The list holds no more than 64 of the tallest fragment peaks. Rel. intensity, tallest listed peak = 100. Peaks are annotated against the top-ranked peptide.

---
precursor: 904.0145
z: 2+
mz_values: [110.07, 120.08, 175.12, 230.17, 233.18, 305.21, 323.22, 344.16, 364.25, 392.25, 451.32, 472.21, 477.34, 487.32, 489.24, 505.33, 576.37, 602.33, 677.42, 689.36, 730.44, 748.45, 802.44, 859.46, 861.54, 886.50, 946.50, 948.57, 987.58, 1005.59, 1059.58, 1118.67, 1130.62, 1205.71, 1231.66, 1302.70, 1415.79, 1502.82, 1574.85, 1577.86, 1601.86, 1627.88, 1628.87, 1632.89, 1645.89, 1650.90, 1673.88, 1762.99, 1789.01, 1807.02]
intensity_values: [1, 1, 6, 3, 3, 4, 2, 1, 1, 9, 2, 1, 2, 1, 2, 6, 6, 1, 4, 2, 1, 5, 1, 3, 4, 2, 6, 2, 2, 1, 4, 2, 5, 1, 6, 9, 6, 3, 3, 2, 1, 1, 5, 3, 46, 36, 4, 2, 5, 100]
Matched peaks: y1 = 175.12, cleaved tag = 305.21, y3-NH3 = 344.16, a1 = 364.25, b1 = 392.25, y5-NH3 = 472.21, a2 = 477.34, b2-H2O = 487.32, y5 = 489.24, b2 = 505.33, b3 = 576.37, y6 = 602.33, b4 = 677.42, y7 = 689.36, b5-H2O = 730.44, b5 = 748.45, y8 = 802.44, y9 = 859.46, b6 = 861.54, y10 = 946.50, b7 = 948.57, b8-H2O = 987.58, b8 = 1005.59, y11 = 1059.58, b9 = 1118.67, y12 = 1130.62, b10 = 1205.71, y13 = 1231.66, y14 = 1302.70, y15 = 1415.79, prec = 1807.02
Likeliest peptide: [+304.2071]-SIATALSGLSLGAGER [confident, 99%]
PTMs: a TMTpro tag on the N-terminus; Chemical formula: C71[13C]7H136N20[15N]2O26; Error: -1.5 ppm; Bond coverage: 12 of 15; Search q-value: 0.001; Measured neutral mass: 1806.014 Da; Specificity: one end was not made by the enzyme

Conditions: The biological material was derived from Python bivittatus. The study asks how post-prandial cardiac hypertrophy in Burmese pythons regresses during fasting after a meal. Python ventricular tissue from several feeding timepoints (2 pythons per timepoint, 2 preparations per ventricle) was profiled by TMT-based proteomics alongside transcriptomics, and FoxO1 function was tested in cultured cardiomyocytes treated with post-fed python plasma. Sample details: material: heart ventricle tissue; mixed: pooled feeding timepoints (TMT multiplex). enzyme=trypsin. Tandem mass spectra were obtained on Q Exactive HF-X. Multiply charged fragments may be listed at their singly charged m/z, since the data were charge-deconvoluted.